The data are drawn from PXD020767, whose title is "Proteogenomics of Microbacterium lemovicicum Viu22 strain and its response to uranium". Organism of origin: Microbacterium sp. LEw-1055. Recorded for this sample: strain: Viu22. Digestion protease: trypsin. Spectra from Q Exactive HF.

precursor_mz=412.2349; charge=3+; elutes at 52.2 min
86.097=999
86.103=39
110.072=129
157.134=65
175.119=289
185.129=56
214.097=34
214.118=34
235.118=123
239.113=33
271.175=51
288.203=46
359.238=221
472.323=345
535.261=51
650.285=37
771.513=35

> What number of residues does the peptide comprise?
The peptide has 11 residues.

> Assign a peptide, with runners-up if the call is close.
DPHTQAILALR, 99%

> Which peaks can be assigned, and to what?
[(86.097, "imm L/I"), (110.072, "imm H"), (157.134, "int AI-CO"), (175.119, "y1"), (185.129, "int AI"), (235.118, "int PH"), (239.113, "int HT"), (271.175, "y2-NH3"), (288.203, "y2"), (359.238, "y3"), (472.323, "y4"), (535.261, "int PHTQA"), (650.285, "b6")]

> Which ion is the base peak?
The identity of the m/z 86.097 peak is imm L/I: the immonium ion of leucine or isoleucine.

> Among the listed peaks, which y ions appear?
y1, y2, y3 and y4.